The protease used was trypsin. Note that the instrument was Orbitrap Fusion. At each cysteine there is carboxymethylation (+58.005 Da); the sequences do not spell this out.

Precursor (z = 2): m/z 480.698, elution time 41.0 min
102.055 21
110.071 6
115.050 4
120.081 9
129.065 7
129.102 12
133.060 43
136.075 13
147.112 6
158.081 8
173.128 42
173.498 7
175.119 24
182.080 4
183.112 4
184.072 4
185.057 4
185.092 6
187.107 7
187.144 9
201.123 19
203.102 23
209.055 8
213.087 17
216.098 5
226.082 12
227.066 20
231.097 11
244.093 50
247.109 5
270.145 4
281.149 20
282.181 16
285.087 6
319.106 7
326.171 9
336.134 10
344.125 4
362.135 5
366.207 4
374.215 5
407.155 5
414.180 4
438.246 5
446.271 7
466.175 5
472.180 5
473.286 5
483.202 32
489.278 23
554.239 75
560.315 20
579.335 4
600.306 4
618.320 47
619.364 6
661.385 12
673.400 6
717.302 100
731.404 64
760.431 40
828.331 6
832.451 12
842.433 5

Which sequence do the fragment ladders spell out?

Taking the precursor at m/z 480.698 with its charge of 2+, we get a neutral mass of 959.381 Da.

y ions in order from the C-terminus, measured from water plus a proton (19.018):
y1 175.119: +156.101 = R
y2 336.134: +161.015 = C(+58.01)
y3 483.202: +147.068 = F
y4 554.239: +71.037 = A
y5 717.302: +163.063 = Y
Beyond the last y ion, up to the whole peptide (MH+): 243.09 = tentatively D + Q, or E + N, or G + W, order unknown

The b series is read from the N-terminus and starts from a proton (1.007):
b2 244.093: +243.086 = tentatively D + Q, or E + N, or G + W, order unknown
b3 407.155: +163.062 = Y

The steps fix <243.086>YAFCR, where a mass stands for residues that they leave open.

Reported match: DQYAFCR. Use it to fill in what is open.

DQ weighs 243.086, for the gap of 243.086.
Total: 959.381 Da calculated, 959.381 Da from the precursor.

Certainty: high
Peak assignments: y5 at 717.302, y4 at 554.239, b2 at 244.093, y3 at 483.202, y1 at 175.119, b2-NH3 at 227.066, imm(Y) at 136.075, b2-H2O at 226.082, y2 at 336.134, imm(F) at 120.081, y2-NH3 at 319.106, y6-NH3 at 828.331, prec-NH3^2+ at 472.180, b3 at 407.155, a2 at 216.098, y3-NH3 at 466.175
Further peaks fit a co-eluting peptide: SISISVAGAR, charge 2, m/z 480.78; its peaks: b2 at 201.123, y4 at 374.215, y5 at 473.286, y6 at 560.315, y7 at 673.400, y8 at 760.431